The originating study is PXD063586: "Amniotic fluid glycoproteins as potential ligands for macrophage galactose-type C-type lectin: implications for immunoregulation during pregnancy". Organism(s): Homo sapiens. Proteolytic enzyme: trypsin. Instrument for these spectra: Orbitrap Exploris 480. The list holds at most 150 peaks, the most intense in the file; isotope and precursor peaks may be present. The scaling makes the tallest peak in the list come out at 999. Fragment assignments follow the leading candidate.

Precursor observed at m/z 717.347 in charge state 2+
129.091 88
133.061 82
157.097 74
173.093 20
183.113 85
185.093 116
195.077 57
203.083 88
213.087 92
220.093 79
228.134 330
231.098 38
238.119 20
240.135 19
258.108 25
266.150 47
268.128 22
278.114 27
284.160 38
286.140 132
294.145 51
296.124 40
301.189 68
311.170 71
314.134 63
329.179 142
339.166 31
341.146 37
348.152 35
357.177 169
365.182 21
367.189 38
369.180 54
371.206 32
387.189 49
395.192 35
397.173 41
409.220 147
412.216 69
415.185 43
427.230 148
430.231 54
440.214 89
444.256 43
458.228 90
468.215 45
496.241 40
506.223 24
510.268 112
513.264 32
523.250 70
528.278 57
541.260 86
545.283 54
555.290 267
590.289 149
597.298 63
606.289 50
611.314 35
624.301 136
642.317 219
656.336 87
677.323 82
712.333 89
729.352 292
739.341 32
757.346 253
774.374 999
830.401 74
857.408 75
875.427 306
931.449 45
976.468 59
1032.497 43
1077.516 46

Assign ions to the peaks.
133.061 [y_1+], 590.289 [y_5+], 677.323 [y_6+], 774.374 [y_7+], 875.427 [y_8+], 976.468 [y_9+], 1077.516 [y_10+], 228.134 [b_3+], 357.177 [b_4+], 458.228 [b_5+], 757.346 [y_7-NH3+], 857.408 [y_8-H2O+], 339.166 [b_4-H2O+], 440.214 [b_5-H2O+], 541.260 [b_6-H2O+], 642.317 [b_7-H2O+], 430.231 [a_5+], 157.097 [internal GV], 185.093 [internal PS], 213.087 [internal ET-H2O], 231.098 [internal ET], 268.128 [internal GVE-H2O], 286.140 [internal GVE], 387.189 [internal GVET], 528.278 [internal PSKQS]

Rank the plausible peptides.
AGVETTTPSKQSNN
How sure: very strong

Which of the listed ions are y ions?
y1, y5, y6, y7, y8, y9 and y10.

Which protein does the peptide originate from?
Immunoglobulin lambda constant 2 (IGLC2, P0DOY2), residues 51 to 64; the same sequence is also encoded elsewhere (other genes: 1).

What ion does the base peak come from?
The annotation at m/z 774.374 is y_7+, which stands for the last 7 residues (PSKQSNN), charge 1+.